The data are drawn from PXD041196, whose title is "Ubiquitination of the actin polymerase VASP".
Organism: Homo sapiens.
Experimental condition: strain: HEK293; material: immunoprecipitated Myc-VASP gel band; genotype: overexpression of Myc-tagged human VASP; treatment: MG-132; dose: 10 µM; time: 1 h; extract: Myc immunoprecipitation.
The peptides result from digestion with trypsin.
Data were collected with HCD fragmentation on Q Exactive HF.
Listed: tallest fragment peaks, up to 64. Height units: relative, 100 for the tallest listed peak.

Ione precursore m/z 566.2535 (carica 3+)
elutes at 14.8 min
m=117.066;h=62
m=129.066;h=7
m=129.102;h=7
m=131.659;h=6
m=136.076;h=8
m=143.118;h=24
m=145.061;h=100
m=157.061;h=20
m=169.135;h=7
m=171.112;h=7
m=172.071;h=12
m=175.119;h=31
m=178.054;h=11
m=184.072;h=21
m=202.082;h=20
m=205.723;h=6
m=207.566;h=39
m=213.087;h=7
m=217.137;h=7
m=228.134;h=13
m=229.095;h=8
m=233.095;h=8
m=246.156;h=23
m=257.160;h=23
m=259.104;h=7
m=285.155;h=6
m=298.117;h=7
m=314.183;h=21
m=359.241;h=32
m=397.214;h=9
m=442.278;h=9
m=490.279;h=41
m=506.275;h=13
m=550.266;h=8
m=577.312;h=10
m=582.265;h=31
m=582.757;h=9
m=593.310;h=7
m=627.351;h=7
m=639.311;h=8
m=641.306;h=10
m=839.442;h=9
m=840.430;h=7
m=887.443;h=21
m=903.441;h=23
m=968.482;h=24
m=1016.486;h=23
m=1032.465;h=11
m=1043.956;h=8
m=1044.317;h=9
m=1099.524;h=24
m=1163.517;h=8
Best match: SGGGGLME(cam)EMNAM(ox)LAR (very weak, 20%) / SGGGGLMEE(cam)MNAM(ox)LAR (very weak, 20%) / SGGGGLMEEM(cam)NAM(ox)LAR (very weak, 15%) / (cam)-SGGGGLMEEMNAM(ox)LAR (very weak, 10%)
The peaks do not settle the modification site.
Peak labels (best match):
175.119: y1
246.156: y2
359.241: y3
506.275: y4
577.312: y5
145.061: b2
202.082: b3
259.104: b4
442.278: y4-CH4SO
887.443: y8-CH4SO
184.072: b3-H2O
298.117: b5-H2O
117.066: a2
172.071: internal GGG
228.134: internal GGL
229.095: internal GGGG
285.155: internal GGGL